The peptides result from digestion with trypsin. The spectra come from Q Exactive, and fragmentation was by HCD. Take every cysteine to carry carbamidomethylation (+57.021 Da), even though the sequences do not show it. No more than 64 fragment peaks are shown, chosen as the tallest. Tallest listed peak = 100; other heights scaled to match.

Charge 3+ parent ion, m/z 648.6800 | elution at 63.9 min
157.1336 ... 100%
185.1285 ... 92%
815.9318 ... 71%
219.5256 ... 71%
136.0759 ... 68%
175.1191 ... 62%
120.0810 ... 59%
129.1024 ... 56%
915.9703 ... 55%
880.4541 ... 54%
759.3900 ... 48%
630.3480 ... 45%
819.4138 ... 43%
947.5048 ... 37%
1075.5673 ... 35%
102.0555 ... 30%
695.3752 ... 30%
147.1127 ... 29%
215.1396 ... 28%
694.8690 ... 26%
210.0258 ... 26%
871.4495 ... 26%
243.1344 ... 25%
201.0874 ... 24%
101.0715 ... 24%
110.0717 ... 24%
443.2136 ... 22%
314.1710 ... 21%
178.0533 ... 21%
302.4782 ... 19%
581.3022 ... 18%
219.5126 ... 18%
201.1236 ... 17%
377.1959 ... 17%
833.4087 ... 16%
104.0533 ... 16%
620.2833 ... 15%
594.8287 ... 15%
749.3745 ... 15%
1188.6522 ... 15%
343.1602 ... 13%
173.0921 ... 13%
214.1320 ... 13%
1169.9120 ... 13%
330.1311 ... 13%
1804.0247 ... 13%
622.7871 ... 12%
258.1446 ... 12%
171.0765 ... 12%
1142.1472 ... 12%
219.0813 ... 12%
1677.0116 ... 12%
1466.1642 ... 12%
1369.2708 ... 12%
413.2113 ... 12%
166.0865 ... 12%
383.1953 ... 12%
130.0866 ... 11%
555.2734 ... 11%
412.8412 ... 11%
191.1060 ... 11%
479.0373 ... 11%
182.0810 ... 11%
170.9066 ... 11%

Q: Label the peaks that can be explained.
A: 175.1191: y1; 377.1959: y3; 620.2833: y5; 819.4138: y7; 947.5048: y8; 1075.5673: y9; 1188.6522: y10; 594.8287: y10++; 630.3480: y11++; 694.8690: y12++; 759.3900: y13++; 815.9318: y14++; 880.4541: y15++; 915.9703: y16++; 185.1285: b2; 314.1710: b3; 871.4495: y15-H2O++; 157.1336: a2; 173.0921: int AE-CO; 201.0874: int AE; 215.1396: int EL-CO; 243.1344: int EL; 330.1311: int EEA; 443.2136: int AELE; 101.0715: immonium Q; 102.0555: immonium E; 104.0533: immonium M; 695.3752: y12++ isotope

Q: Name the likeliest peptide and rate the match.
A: {"LAELEEALQKAKQDMAR": "99%"}